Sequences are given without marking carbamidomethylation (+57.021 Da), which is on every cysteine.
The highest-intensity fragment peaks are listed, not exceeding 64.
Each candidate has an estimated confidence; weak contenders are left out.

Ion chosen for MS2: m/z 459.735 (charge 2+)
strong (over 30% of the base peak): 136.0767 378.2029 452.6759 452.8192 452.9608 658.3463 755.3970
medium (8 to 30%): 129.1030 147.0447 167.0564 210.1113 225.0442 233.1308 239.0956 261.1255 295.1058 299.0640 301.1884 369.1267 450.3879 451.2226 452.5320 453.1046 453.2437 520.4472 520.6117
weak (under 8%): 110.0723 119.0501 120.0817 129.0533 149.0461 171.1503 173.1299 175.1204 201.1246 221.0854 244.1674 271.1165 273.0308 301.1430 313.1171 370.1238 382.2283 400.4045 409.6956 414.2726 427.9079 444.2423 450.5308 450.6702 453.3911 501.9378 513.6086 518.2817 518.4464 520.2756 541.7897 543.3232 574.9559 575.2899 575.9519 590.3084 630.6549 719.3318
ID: YPDEIGPK, firm, 99%
Calculated mass: 917.4494 Da | Backbone bonds with an ion: 6 of 7 | From protein: Procollagen galactosyltransferase 2 (COLGALT2, Q8IYK4) | Protein positions: 127-134 | Species: Homo sapiens | Order taken from the database: P7-K8
Fragment matches: {"129.1030": "y1-H2O", "136.0767": "imm(Y)", "233.1308": "a2", "244.1674": "y2", "261.1255": "b2", "301.1884": "y3", "378.2029": "y7++", "414.2726": "y4", "451.2226": "parent-NH3++", "543.3232": "y5", "658.3463": "y6", "755.3970": "y7"}

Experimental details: Organism: Homo sapiens. MS2 fragmentation method: HCD.